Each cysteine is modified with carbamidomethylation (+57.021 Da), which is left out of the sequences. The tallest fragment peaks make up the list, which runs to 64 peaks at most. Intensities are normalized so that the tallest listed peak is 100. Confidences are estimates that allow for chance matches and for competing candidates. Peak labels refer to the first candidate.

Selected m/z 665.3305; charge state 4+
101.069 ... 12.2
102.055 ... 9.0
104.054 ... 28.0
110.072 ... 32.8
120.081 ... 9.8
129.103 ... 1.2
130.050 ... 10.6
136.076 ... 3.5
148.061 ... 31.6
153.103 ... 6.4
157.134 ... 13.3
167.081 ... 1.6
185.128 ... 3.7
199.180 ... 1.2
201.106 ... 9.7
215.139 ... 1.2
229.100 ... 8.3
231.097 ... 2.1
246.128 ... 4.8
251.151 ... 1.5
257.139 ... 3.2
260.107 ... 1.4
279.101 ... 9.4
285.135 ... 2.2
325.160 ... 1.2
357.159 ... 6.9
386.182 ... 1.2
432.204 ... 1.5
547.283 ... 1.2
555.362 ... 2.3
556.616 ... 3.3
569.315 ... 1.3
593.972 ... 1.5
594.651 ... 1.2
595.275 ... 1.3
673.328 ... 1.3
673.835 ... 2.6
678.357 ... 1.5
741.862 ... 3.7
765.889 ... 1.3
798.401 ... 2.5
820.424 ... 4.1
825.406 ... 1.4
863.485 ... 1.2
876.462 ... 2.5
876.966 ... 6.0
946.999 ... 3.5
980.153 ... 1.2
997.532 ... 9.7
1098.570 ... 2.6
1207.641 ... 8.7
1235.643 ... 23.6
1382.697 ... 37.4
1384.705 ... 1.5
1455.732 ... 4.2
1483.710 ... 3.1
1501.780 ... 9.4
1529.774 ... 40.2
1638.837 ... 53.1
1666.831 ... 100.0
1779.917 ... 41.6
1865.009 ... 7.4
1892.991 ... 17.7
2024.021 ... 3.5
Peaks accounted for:
148.061: y1
279.101: y2
825.406: y20(3+)
185.128: b2
555.362: b5
997.532: b9
1098.570: b10
1235.643: b11
1382.697: b12
1529.774: b13
1666.831: b14
1779.917: b15
593.972: b15(3+)
1892.991: b16
946.999: b16(2+)
2024.021: b17
130.050: y1-18
157.134: a2
1207.641: a11
1501.780: a13
1638.837: a14
1865.009: a16
201.106: internal MP-28
215.139: internal IT
229.100: internal MP
231.097: internal ET
251.151: internal HI
257.139: internal HF-28
260.107: internal MQ
285.135: internal HF
357.159: internal PMQ
386.182: internal THF
432.204: internal HFF
102.055: imm(E)
104.054: imm(M)
110.072: imm(H)
120.081: imm(F)
Potential peptides: {"AITLRPETDTHFFHIIMPMQME": "99%"}
Precursor mass error: +4.7 ppm; Bond coverage: 13 of 21; Observed mass: 2657.293 Da

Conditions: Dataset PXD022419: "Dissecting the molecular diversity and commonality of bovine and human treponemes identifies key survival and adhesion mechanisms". Experimental condition: material: cell pellet. The peptides result from digestion with trypsin. MS instrument: Q Exactive.